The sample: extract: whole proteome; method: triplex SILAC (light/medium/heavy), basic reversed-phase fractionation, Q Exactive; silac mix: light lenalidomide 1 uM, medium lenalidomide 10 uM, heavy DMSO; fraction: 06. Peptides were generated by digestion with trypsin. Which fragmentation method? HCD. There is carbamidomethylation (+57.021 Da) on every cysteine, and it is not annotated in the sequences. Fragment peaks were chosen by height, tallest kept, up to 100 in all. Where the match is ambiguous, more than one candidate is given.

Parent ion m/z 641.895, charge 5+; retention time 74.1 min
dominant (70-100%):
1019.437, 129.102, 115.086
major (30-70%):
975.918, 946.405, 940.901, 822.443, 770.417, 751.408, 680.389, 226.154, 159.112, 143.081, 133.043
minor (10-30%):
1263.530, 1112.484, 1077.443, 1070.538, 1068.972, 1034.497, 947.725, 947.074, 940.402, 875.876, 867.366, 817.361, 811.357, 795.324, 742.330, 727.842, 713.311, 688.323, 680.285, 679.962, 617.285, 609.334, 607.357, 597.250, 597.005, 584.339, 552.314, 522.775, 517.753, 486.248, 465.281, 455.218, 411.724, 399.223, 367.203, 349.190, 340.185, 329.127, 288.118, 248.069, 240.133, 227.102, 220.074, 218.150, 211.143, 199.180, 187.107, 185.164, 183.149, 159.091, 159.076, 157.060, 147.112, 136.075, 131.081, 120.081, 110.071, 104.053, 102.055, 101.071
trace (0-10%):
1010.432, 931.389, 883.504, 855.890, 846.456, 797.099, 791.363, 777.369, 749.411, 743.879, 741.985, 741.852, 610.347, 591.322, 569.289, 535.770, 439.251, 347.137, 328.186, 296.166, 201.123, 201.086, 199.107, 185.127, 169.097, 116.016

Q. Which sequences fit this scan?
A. AAPKPAASGACSVSAEETEKWMEEAMHMAK (almost certain)

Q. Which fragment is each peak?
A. 102.055: E immonium | 104.053: M immonium | 110.071: H immonium | 115.086: a2 | 129.102: y1-H2O | 131.081: internal AS-CO | 133.043: C(cam) immonium | 143.081: b2 | 147.112: y1 | 159.076: internal AS | 159.091: W immonium | 159.112: internal SV-CO | 169.097: internal AP | 187.107: internal SV | 201.086: internal AE | 201.123: y2-NH3 | 218.150: y2 | 220.074: internal CS-CO | 226.154: internal PK | 240.133: b3 | 248.069: internal CS | 288.118: internal SAE | 329.127: internal CSV-H2O | 347.137: internal CSV | 349.190: y3 | 367.203: b9-H2O++ | 411.724: b10++ | 465.281: b5 | 486.248: y4 | 552.314: internal PKPAAS | 607.357: b7 | 617.285: y5 | 679.962: y17+++ | 688.323: y6 | 741.985: y19+++ | 751.408: b9 | 795.324: y20+++ | 811.357: y13++ | 817.361: y7 | 822.443: b10 | 867.366: y14-NH3++ | 875.876: y14++ | 931.389: y15-H2O++ | 940.402: y15++ | 940.901: y15++ M+1 | 946.405: y8 | 975.918: y16++ | 1010.432: y17-H2O++ | 1019.437: y17++ | 1068.972: y18++ | 1077.443: y9 | 1112.484: y19++ | 1263.530: y10